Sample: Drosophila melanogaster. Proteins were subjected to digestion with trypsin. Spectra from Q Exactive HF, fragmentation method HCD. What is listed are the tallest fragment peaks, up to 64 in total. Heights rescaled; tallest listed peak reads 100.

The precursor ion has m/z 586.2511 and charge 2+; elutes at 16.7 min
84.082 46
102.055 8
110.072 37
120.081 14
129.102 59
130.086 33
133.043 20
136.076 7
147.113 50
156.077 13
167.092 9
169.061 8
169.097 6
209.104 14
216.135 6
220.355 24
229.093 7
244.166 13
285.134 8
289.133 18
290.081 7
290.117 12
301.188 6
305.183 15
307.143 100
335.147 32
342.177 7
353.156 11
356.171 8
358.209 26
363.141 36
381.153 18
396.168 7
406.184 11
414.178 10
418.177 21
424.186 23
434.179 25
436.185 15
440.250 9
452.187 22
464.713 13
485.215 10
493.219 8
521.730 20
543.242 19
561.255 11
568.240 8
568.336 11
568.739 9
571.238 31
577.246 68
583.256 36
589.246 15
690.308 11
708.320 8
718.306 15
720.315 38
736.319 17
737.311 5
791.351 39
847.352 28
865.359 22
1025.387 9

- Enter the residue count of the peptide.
  10 amino acid residues.

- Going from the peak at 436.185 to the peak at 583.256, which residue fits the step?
  The residue matching the gap of 147.071 is phenylalanine (F), residue mass 147.068.

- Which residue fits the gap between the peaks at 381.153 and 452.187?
  The peaks are 71.034 apart, matching alanine (A) with residue mass 71.037.

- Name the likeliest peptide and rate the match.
  EGGHAHFEC[Carbamidomethyl]K, 99%

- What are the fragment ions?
  84.082 imm(K-NH3); 102.055 a1; 110.072 imm(H); 120.081 imm(F); 129.102 y1-H2O; 130.086 y1-NH3; 133.043 imm(C(cam)); 147.113 y1; 169.061 b2-H2O; 209.104 internal HA; 285.134 internal HF; 289.133 y2-H2O; 290.081 internal EC[Carbamidomethyl]; 290.117 y2-NH3; 307.143 y2; 353.156 a4; 356.171 internal AHF; 363.141 b4-H2O; 381.153 b4; 396.168 internal HFE-H2O; 414.178 internal HFE; 418.177 y3-H2O; 434.179 b5-H2O; 436.185 y3; 452.187 b5; 464.713 y7 2+; 485.215 internal AHFE; 493.219 y8 2+; 521.730 y9 2+; 561.255 a6; 571.238 b6-H2O; 577.246 p-H2O 2+; 583.256 y4; 589.246 b6; 708.320 a7; 718.306 b7-H2O; 720.315 y5; 736.319 b7; 791.351 y6; 847.352 b8-H2O; 865.359 b8; 1025.387 b9

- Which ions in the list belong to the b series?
  b4, b5, b6, b7, b8 and b9.

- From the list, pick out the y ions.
  y1, y2, y3, y4, y5, y6, y7, y8 and y9.

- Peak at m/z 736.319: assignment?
  The peak at m/z 736.319 is b7: the first 7 residues (EGGHAHF), charge 1+.